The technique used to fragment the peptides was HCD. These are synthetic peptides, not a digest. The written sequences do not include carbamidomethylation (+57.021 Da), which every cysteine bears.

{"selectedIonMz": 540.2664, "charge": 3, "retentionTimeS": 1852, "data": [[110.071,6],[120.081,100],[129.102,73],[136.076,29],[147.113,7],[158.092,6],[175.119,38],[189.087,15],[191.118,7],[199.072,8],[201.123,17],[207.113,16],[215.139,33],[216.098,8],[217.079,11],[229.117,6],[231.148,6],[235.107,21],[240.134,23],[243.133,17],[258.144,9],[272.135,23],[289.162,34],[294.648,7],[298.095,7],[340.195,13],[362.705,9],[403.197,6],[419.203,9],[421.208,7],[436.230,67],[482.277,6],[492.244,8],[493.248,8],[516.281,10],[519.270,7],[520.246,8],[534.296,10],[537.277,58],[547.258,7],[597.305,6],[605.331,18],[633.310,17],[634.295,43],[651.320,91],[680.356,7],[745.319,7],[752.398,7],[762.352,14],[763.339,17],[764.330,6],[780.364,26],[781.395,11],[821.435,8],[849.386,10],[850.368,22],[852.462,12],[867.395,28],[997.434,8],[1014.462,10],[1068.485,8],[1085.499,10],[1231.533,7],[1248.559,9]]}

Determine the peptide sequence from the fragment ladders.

The precursor at m/z 540.2664, charge 3+, has a neutral mass of 1617.777 Da.

Reading the y ions from the C-terminus, with water plus a proton (19.018) as the start:
y1 175.119: +156.101 = R
y2 289.162: +114.043 = N
y3 436.230: +147.068 = F
y4 537.277: +101.047 = T
y5 651.320: +114.043 = N
y6 780.364: +129.044 = E
y7 867.395: +87.031 = S
y8 1014.462: +147.067 = F
y9 1085.499: +71.037 = A
y10 1248.559: +163.060 = Y
Subtracting the last y ion from MH+: 370.23 = a stretch that the mass alone does not identify

b fragments, read from the N-terminus, starting with one proton (1.007):
b2 243.133: +242.126 = a gap consistent with E + L/I, or K + N
b4 534.296: +291.163 = a gap consistent with K + Y
b5 605.331: +71.035 = A
b6 752.398: +147.067 = F

b 243.133 plus y 1248.559 differs from the neutral mass plus two protons by 128.10 = K

Together the steps give {242.126}KYAFSENTFNR, with each open stretch written as its mass.

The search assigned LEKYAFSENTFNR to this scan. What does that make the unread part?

242.126: LE, 242.127 by calculation
Calculated mass 1617.779 Da; observed 1617.777 Da.

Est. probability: 99%
Ions assigned: 120.081 -> immonium F, 136.076 -> immonium Y, 158.092 -> y1-NH3, 175.119 -> y1, 207.113 -> internal-YA-CO, 215.139 -> a2, 216.098 -> internal-NT, 235.107 -> internal-YA, 240.134 -> internal-EK-H2O, 243.133 -> b2, 258.144 -> internal-EK, 272.135 -> y2-NH3, 289.162 -> y2, 403.197 -> internal-EKY-H2O, 419.203 -> y3-NH3, 421.208 -> internal-EKY, 436.230 -> y3, 492.244 -> internal-EKYA, 516.281 -> b4-H2O, 519.270 -> y4-H2O, 520.246 -> y4-NH3, 534.296 -> b4, 537.277 -> y4, 605.331 -> b5, 633.310 -> y5-H2O, 634.295 -> y5-NH3, 651.320 -> y5, 752.398 -> b6, 762.352 -> y6-H2O, 763.339 -> y6-NH3, 780.364 -> y6, 849.386 -> y7-H2O, 850.368 -> y7-NH3, 867.395 -> y7, 997.434 -> y8-NH3, 1014.462 -> y8, 1085.499 -> y9, 1231.533 -> y10-NH3, 1248.559 -> y10